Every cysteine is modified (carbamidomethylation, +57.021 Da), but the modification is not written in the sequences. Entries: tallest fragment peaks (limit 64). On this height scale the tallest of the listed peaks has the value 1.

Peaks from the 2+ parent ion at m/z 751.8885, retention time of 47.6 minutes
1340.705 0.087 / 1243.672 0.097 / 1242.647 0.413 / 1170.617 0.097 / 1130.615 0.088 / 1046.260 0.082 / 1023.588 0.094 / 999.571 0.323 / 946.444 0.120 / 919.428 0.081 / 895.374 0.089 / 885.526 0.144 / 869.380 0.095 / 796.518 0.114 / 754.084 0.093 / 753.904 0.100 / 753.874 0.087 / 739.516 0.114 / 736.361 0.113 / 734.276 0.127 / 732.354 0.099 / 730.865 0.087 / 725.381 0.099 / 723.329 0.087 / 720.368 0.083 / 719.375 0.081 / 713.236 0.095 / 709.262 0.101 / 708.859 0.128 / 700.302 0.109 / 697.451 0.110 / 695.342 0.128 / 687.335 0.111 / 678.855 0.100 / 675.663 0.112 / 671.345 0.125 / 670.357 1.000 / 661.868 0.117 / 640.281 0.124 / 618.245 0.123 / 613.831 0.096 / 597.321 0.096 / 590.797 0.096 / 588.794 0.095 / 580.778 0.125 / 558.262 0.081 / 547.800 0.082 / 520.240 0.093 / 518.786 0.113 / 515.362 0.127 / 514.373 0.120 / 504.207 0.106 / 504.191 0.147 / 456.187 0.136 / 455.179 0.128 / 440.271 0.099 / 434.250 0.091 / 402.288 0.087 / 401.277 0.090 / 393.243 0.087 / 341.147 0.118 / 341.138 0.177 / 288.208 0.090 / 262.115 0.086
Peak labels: 288.208 [y2 +LR]; 401.277 [y3 +L]; 514.373 [y4 +L]; 885.526 [y7 +EEI]; 999.571 [y8 +N]; 1242.647 [y10 +NE]; 670.357 [y11++ +P]; 504.207 [b4]; 618.245 [b5 +N]
Proposed peptide: YPNENEEILLLR
How sure: confident
PTMs: none
Chemical formula: C67H107N17O22
Intensity explained: 30%
Backbone bonds with an ion: 7 of 11
Neutral mass: 1501.762 Da
Order not fixed by the main ion series: N3-E4, E6-I8, L11-R12

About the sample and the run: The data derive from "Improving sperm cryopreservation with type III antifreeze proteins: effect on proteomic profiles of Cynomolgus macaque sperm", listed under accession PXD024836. Sample conditions: organism: Macaca fascicularis; material: sperm. Proteins were subjected to digestion with trypsin. The experiment used timsTOF Pro as its mass spectrometer.